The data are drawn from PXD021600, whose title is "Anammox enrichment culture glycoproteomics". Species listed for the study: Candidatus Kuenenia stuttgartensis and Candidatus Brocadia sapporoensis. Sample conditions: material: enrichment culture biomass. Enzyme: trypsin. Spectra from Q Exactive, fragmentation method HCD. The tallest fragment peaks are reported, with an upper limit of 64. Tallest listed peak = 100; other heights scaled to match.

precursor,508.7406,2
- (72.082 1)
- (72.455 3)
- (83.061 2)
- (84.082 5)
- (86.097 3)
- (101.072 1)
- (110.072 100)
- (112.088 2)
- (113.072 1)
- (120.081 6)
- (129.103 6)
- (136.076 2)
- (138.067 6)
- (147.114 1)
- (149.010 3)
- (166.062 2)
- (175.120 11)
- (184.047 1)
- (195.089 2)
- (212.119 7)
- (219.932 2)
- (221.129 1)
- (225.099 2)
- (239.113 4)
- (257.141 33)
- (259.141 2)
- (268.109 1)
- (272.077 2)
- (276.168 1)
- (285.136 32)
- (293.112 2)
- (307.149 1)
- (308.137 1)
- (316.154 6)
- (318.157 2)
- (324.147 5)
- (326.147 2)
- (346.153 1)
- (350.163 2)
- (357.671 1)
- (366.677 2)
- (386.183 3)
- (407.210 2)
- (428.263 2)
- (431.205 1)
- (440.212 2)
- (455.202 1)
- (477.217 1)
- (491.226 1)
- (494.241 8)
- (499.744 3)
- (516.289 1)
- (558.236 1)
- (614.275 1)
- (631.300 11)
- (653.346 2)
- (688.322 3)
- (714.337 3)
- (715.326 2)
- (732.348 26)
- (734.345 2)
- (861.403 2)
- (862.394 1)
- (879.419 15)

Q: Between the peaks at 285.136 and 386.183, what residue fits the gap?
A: Observed difference: 101.047. Matching residue: threonine (T). Residue mass: 101.048.

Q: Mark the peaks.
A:
* 175.12 = y1
* 276.17 = y2
* 407.21 = y3
* 494.24 = y4
* 631.30 = y5
* 316.15 = y5²⁺
* 732.35 = y6
* 366.68 = y6²⁺
* 879.42 = y7
* 440.21 = y7²⁺
* 285.14 = b2
* 386.18 = b3
* 259.14 = y2-NH3
* 477.22 = y4-NH3
* 239.11 = y4-NH3²⁺
* 614.28 = y5-NH3
* 307.15 = y5-H2O²⁺
* 714.34 = y6-H2O
* 715.33 = y6-NH3
* 357.67 = y6-H2O²⁺
* 861.40 = y7-H2O
* 862.39 = y7-NH3
* 431.21 = y7-H2O²⁺
* 257.14 = a2
* 225.10 = internal HS
* 308.14 = internal THS-H2O
* 326.15 = internal THS
* 110.07 = imm H
* 112.09 = imm R-NH3
* 120.08 = imm F

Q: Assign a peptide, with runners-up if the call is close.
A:
1. HFTHSMTR (prob. 0.99)

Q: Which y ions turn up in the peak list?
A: y1, y2, y3, y4, y5, y6 and y7.

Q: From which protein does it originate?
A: Chaperone protein DnaK (hsp70, Q1Q6N6, Kuenenia stuttgartiensis), residues 271 to 278.

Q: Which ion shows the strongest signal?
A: The peak at m/z 110.072 is assigned to imm H, which represents the immonium ion of histidine.